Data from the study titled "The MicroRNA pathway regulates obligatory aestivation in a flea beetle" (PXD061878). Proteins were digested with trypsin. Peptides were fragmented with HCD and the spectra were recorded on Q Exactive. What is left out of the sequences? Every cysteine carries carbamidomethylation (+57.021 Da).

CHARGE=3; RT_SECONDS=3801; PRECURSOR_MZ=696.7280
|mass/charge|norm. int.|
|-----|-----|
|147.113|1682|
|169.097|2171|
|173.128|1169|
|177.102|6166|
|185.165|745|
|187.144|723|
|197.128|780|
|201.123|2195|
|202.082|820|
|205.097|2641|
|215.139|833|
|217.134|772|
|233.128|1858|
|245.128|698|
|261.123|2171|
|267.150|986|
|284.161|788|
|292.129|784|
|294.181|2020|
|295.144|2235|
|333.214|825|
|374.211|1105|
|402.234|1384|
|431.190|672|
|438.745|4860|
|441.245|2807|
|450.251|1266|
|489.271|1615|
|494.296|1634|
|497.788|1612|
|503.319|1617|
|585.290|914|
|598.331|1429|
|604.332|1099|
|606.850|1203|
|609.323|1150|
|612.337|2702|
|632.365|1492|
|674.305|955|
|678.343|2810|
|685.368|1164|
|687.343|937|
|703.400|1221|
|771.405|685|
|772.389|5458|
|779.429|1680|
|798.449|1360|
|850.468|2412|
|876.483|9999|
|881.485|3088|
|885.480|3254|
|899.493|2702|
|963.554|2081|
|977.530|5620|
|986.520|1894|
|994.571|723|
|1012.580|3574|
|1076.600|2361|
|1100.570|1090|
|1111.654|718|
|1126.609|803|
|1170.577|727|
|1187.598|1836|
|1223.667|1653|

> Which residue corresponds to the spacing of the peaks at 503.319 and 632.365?
A gap of 129.046 fits glutamate (E), residue mass 129.043.

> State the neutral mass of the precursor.
2087.162 Da = 3 × (m/z − 1.00728).

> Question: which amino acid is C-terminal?
K = lysine.

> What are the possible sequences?
1. KNNQISLTLVTPFEGLSVK 99%

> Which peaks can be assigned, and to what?
* 147.113 = y1
* 173.128 = int IS-CO
* 201.123 = int IS
* 215.139 = y4-NH3²⁺
* 217.134 = int PF-CO
* 245.128 = int PF
* 333.214 = y3
* 431.190 = int PFEG
* 438.745 = y8²⁺
* 441.245 = b8-H2O²⁺
* 450.251 = b8²⁺
* 489.271 = y9²⁺
* 497.788 = b9-H2O²⁺
* 503.319 = y5
* 598.331 = b5
* 606.850 = b11²⁺
* 632.365 = y6
* 685.368 = b6
* 779.429 = y7
* 798.449 = b7
* 876.483 = y8
* 881.485 = b8-H2O
* 899.493 = b8
* 977.530 = y9
* 994.571 = b9-H2O
* 1012.580 = b9
* 1076.600 = y10
* 1111.654 = b10

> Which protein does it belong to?
Apolipophorin (PSYICH_LOCUS3168, A0A9P0CET2), residues 3215 to 3233.

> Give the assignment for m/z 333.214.
It is y3 at m/z 333.214: the last 3 residues (SVK), charge 1+.

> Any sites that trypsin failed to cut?
1, namely after K1.